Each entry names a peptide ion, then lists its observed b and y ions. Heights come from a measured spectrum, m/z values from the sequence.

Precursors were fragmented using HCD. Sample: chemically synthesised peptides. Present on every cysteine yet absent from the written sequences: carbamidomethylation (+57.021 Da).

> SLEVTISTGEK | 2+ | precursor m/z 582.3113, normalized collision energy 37
<pre>
147.113 / 9 (y1),
201.123 / 100 (b2),
276.155 / 5 (y2),
317.674 / 1 (y6(2+)),
330.166 / 41 (b3),
333.177 / 26 (y3),
429.234 / 2 (b4),
434.225 / 31 (y4),
521.257 / 68 (y5),
530.282 / 2 (b5),
634.341 / 25 (y6),
735.388 / 52 (y7),
834.457 / 29 (y8),
963.499 / 27 (y9),
1076.583 / 1 (y10)
</pre>

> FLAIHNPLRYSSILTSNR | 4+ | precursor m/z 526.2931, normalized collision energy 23
<pre>
239.124 / 11 (y4(2+)),
261.160 / 15 (b2),
289.162 / 3 (y2),
291.674 / 1 (b5(2+)),
295.666 / 12 (y5(2+)),
332.197 / 2 (b3),
348.695 / 4 (b6(2+)),
376.194 / 19 (y3),
453.763 / 3 (b8(2+)),
467.254 / 3 (b12(3+)),
469.597 / 1 (y12(3+)),
477.242 / 65 (y4),
504.949 / 3 (b13(3+)),
507.611 / 4 (y13(3+)),
542.644 / 3 (b14(3+)),
553.297 / 11 (y14(3+)),
576.326 / 4 (b15(3+)),
582.340 / 2 (b5),
590.326 / 23 (y5),
590.992 / 6 (y15(3+)),
598.823 / 3 (y10(2+)),
605.337 / 1 (b16(3+)),
613.346 / 1 (b10(2+)),
614.671 / 100 (y16(3+)),
643.351 / 2 (b17(3+)),
652.366 / 29 (y17(3+)),
655.365 / 2 (y11(2+)),
656.862 / 3 (b11(2+)),
696.383 / 4 (b6),
700.378 / 40 (b12(2+)),
703.410 / 1 (y6),
703.891 / 13 (y12(2+)),
756.920 / 33 (b13(2+)),
760.913 / 6 (y13(2+)),
790.442 / 1 (y7),
813.462 / 9 (b14(2+)),
863.986 / 1 (b15(2+)),
906.520 / 2 (b8)
</pre>

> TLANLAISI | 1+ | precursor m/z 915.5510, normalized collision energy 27
<pre>
215.139 / 16 (b2),
219.134 / 10 (y2),
286.176 / 22 (b3),
400.219 / 37 (b4),
513.303 / 65 (b5),
584.340 / 100 (b6),
697.424 / 48 (b7),
784.456 / 13 (b8)
</pre>